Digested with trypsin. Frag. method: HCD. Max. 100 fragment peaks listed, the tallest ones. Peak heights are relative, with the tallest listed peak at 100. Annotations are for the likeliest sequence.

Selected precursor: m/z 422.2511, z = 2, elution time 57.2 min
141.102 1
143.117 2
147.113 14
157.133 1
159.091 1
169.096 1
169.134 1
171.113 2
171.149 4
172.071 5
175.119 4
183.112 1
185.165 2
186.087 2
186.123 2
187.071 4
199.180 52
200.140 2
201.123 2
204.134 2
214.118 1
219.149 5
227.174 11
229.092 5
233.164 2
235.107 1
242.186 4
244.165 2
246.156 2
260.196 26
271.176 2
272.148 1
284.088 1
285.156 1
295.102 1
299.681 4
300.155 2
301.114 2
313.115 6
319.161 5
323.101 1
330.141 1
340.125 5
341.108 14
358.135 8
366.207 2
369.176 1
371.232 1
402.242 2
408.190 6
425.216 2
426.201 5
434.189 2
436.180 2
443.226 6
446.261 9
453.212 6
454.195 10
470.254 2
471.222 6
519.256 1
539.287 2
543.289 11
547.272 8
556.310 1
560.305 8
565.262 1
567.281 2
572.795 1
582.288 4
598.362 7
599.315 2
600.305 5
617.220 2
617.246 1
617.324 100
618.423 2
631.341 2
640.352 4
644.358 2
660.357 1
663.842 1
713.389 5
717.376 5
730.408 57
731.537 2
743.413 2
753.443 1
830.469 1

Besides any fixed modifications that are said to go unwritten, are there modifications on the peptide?
None.

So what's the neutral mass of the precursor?
Take the m/z, subtract 1.00728, multiply what remains by 2, and you get 842.488 Da.

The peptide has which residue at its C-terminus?
The residue is lysine (K).

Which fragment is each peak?
147.113 is y1; 260.196 is y2; 446.261 is y4; 560.305 is y5; 617.324 is y6; 730.408 is y7; 227.174 is b2; 242.186 is y2-H2O; 371.232 is y3-H2O; 599.315 is y6-H2O; 567.281 is b6-NH3; 199.180 is a2; 143.117 is internal LG-CO; 171.113 is internal LG; 172.071 is internal GN; 187.071 is internal GE; 229.092 is internal GNG; 285.156 is internal LGN; 300.155 is internal GEL; 301.114 is internal NGE; 358.135 is internal GNGE

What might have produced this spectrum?
ILGNGELK, probability 99%

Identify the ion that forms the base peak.
The signal at m/z 617.324 corresponds to y6, namely the last 6 residues (GNGELK), charge 1+.